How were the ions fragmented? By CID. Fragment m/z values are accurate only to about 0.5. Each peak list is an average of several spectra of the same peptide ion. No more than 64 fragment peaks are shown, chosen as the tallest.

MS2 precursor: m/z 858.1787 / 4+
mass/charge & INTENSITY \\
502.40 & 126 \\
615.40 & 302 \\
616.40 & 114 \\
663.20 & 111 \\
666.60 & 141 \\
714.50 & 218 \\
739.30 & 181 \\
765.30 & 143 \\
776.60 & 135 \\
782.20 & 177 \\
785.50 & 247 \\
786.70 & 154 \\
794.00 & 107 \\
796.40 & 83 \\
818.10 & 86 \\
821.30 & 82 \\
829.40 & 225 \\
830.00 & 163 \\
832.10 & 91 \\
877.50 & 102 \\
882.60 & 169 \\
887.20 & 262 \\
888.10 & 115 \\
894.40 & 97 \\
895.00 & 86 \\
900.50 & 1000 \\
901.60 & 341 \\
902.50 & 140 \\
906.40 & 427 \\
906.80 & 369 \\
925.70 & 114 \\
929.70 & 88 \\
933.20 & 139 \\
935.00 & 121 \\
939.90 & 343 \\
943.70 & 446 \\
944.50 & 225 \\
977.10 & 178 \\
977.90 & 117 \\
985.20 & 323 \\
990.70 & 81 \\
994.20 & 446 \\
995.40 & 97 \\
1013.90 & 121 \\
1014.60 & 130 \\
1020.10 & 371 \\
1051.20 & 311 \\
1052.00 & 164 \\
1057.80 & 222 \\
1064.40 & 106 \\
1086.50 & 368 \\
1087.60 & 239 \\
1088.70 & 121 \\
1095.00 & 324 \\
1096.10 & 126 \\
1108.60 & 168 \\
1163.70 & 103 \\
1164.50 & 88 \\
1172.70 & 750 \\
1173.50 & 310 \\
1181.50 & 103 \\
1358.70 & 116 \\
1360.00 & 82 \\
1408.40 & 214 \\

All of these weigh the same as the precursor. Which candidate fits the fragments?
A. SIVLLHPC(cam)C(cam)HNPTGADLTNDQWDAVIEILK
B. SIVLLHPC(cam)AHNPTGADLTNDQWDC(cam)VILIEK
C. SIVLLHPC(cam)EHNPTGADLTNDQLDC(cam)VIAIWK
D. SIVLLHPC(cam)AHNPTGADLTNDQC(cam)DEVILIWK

Answer: A

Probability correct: 99%
Assigned peaks:
502.40: y4+
615.40: y5+
616.40: y5+ 13C
666.60: b11++
714.50: y6+
765.30: b13++
785.50: y7+
794.00: b14++
829.40: b15++ or y14++
882.60: b23+++ or y8-H2O+
887.20: y15++ or b16++
900.50: y8+
901.60: y8+ 13C
906.40: b24+++
943.70: b17++
985.20: b18-H2O++
994.20: b18++
1020.10: b27+++
1051.20: b19++
1086.50: y9+
1087.60: y9+ 13C
1108.60: b20++
1163.70: b21-H2O++
1172.70: b21++
1358.70: b24++
1408.40: b25++